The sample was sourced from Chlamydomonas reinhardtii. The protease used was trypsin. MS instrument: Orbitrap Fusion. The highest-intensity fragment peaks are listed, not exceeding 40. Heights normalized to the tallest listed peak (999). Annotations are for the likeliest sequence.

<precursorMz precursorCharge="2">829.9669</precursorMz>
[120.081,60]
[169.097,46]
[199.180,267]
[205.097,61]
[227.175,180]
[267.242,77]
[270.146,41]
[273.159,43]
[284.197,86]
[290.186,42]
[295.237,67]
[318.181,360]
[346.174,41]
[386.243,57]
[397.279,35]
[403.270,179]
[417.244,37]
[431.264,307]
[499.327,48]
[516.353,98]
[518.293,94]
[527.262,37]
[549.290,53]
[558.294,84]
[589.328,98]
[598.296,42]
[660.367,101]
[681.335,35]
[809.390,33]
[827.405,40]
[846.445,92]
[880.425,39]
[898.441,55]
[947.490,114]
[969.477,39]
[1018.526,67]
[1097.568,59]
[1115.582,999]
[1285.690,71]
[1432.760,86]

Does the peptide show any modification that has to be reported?
No, none to report.

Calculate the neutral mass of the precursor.
1657.919 Da, found by subtracting 1.00728 from the m/z and multiplying the difference by 2.

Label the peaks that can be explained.
y(4) = 417.24; y(5) = 518.29; y(6) = 589.33; y(7) = 660.37; y(8) = 846.45; y(9) = 947.49; y(10) = 1018.53; y(11) = 1115.58; y(11) 2+ = 558.29; y(13) = 1285.69; y(14) = 1432.76; b(2) = 227.18; b(4) = 431.26; y(11)-H2O = 1097.57; y(11)-H2O 2+ = 549.29; a(2) = 199.18; a(4) = 403.27; int PA = 169.10; int FG = 205.10; int PAT = 270.15; int IFG = 318.18; int PATWA = 527.26; int PATWAA = 598.30; imm F = 120.08

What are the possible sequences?
LIFGLPATWAATQAAK
How sure: confident, 99%

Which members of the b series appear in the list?
b2 and b4.

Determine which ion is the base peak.
For m/z 1115.582, the assignment is y(11): the last 11 residues (PATWAATQAAK), charge 1+.

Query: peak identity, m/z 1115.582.
Assignment for m/z 1115.582: y(11), i.e. the last 11 residues (PATWAATQAAK), charge 1+.

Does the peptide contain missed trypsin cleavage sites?
None present.